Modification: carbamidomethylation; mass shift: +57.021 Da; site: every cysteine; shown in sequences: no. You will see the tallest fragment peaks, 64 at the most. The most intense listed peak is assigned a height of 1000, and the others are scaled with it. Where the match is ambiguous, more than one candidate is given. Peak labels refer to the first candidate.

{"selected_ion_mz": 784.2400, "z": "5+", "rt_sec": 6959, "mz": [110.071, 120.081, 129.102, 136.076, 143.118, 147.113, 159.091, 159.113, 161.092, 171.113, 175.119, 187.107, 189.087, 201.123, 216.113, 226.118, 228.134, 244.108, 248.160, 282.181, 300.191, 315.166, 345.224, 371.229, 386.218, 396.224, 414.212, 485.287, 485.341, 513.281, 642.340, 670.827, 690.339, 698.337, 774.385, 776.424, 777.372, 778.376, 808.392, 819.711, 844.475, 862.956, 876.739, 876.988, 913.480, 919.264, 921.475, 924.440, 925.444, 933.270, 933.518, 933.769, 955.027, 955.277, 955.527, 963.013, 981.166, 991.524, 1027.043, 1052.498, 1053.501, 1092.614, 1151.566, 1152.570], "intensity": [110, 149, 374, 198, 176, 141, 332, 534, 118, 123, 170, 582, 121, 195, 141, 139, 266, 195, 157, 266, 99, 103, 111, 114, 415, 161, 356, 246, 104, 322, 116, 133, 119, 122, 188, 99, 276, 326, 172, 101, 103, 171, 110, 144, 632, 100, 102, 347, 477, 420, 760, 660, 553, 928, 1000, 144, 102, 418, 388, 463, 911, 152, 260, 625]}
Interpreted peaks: 147.113: y1 | 485.341: y4 | 187.107: b2 | 642.340: b7 | 955.527: b10 | 129.102: y1-H2O | 226.118: b3-H2O | 396.224: b5-H2O | 159.113: a2 | 110.071: immonium H
Top candidate: VSGGLEVLAEKCPNLTHLNLSGNKIKDLSTIEPLKK via the M+1 peak
Confidence: 55%
Alternatives: other [45%]

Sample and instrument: Source species: Homo sapiens. Digestion: trypsin. Frag. method: HCD.